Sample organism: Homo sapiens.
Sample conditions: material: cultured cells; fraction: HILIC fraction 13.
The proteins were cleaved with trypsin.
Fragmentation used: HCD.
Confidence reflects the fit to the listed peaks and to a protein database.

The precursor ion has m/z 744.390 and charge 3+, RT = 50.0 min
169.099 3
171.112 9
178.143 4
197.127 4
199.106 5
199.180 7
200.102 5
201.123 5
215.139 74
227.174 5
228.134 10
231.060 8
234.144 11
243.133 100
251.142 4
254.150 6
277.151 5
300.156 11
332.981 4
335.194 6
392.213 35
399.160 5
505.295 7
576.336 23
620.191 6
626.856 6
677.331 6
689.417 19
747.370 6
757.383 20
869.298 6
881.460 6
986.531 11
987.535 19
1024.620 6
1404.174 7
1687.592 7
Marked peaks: b2 = 243.133, a2 = 215.139, y4 = 392.213, y6 = 576.336, b7 = 757.383, y7 = 689.417, y2 = 234.144, internal VQ = 228.134, internal LG = 171.112, y5 = 505.295, y3 = 335.194, y16(2+) = 881.460, internal QA = 200.102
Likeliest peptide: LEVQATDREEN(deam)KQIALGTSK
Confidence in the match: about even
Also possible: LEVQATDREENKQ(deam)IALGTSK (less likely); LEVQ(deam)ATDREENKQIALGTSK (less likely)
Same sequence; the site is what is uncertain.
Organism: Homo sapiens
Precursor neutral mass: 2230.148 Da